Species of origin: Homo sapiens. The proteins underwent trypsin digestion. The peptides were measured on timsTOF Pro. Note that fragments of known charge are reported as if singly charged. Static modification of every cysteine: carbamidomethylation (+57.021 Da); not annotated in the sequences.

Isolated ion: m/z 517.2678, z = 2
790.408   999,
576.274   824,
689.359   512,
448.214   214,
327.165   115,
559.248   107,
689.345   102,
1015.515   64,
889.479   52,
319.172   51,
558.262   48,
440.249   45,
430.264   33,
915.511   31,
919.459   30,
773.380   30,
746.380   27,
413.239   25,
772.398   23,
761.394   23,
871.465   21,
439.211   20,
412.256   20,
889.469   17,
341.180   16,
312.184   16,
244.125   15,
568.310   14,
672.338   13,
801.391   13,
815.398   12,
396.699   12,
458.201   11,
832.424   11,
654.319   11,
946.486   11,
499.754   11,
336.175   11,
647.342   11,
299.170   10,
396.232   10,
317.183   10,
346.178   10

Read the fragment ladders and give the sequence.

The precursor is at m/z 517.2678, its charge is 2+, and its neutral mass is 1032.521 Da.

Take water plus a proton (19.018) as the start and read the y series from the C-terminus:
y? 319.172: +300.154 = an unassigned stretch
y? 448.214: +129.042 = E
y? 576.274: +128.060 = Q
y? 689.359: +113.085 = L/I
y? 790.408: +101.049 = T
y? 889.469: +99.061 = V
y? 946.486: +57.017 = G
Gap from the last y ion to MH+: 87.04 = S

That gives SGVTLQE[gap 300.154]; these steps do not settle the rest. Read L as L or I.

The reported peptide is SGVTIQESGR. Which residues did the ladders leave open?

SGR accounts for the 300.154 gap (calc. 300.155).
Its calculated mass is 1032.520 Da, and the precursor gives 1032.521.

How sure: 0.99
Matched peaks:
m/z 319.172: y3
m/z 448.214: y4
m/z 576.274: y5
m/z 689.359: y6
m/z 790.408: y7
m/z 889.469: y8
m/z 946.486: y9
m/z 244.125: b3
m/z 558.262: y5-H2O
m/z 559.248: y5-NH3
m/z 672.338: y6-NH3
m/z 336.175: y6-H2O++
m/z 772.398: y7-H2O
m/z 773.380: y7-NH3
m/z 871.465: y8-H2O
m/z 327.165: b4-H2O
m/z 440.249: b5-H2O
m/z 568.310: b6-H2O